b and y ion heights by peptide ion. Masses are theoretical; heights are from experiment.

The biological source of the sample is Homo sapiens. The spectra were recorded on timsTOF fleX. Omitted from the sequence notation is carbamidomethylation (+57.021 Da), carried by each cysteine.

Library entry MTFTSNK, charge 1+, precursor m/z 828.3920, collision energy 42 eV
BEGIN PEAKS
233.095: 85% b2
348.188: 100% y3
380.164: 52% b3
449.235: 49% y4
481.212: 34% b4
568.244: 37% b5
596.304: 44% y5
682.286: 78% b6
END PEAKS

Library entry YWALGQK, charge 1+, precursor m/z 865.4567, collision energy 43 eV
BEGIN PEAKS
421.187: 61% b3
445.277: 100% y4
516.314: 53% y5
534.271: 77% b4
719.351: 96% b6
END PEAKS

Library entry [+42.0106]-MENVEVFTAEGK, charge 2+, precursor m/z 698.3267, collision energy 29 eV
BEGIN PEAKS
303.101: 29% b2
333.177: 76% y3
404.214: 37% y4
417.144: 67% b3
505.262: 69% y5
516.212: 84% b4
645.255: 47% b5
652.330: 54% y6
744.323: 48% b6
751.398: 59% y7
880.441: 100% y8
979.509: 51% y9
1093.552: 30% y10
END PEAKS

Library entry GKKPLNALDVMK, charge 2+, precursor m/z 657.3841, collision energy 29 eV
BEGIN PEAKS
314.219: 88% b3
377.222: 89% y3
411.271: 35% b4
492.249: 40% y4
638.398: 18% b6
676.370: 49% y6
822.520: 38% b8
903.497: 47% y8
937.547: 45% b9
1000.550: 100% y9
1036.615: 45% b10
END PEAKS

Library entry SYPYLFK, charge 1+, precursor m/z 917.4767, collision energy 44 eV
BEGIN PEAKS
294.181: 44% y2
348.155: 62% b3
407.265: 100% y3
511.219: 66% b4
570.329: 49% y4
624.303: 55% b5
771.371: 29% b6
END PEAKS

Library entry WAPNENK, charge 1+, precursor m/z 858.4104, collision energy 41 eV
BEGIN PEAKS
390.198: 84% y3
598.262: 100% b5
601.294: 83% y5
672.331: 95% y6
712.305: 60% b6
END PEAKS

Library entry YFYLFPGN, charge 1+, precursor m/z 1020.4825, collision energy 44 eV
BEGIN PEAKS
287.135: 100% y3
434.203: 52% y4
474.202: 70% b3
547.287: 54% y5
587.286: 96% b4
710.351: 76% y6
734.355: 30% b5
831.408: 32% b6
888.429: 62% b7
END PEAKS

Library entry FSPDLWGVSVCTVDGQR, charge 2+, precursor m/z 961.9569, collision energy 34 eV
BEGIN PEAKS
235.108: 14% b2
303.178: 8% y2
360.199: 46% y3
447.187: 19% b4
475.226: 43% y4
560.271: 49% b5
574.294: 32% y5
675.342: 49% y6
746.351: 100% b6
803.372: 34% b7
835.373: 42% y7
902.441: 73% b8
934.441: 21% y8
989.473: 12% b9
1021.473: 59% y9
1088.541: 24% b10
1120.542: 12% y10
1177.563: 84% y11
1248.572: 7% b11
1363.642: 13% y12
1448.688: 7% b13
1476.726: 3% y13
1563.715: 20% b14
END PEAKS

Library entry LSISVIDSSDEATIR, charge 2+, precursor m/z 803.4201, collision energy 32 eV
BEGIN PEAKS
613.392: 72% b6
704.357: 31% y6
815.451: 61% b8
878.421: 80% y8
993.448: 12% y9
1106.532: 100% y10
1205.601: 15% y11
END PEAKS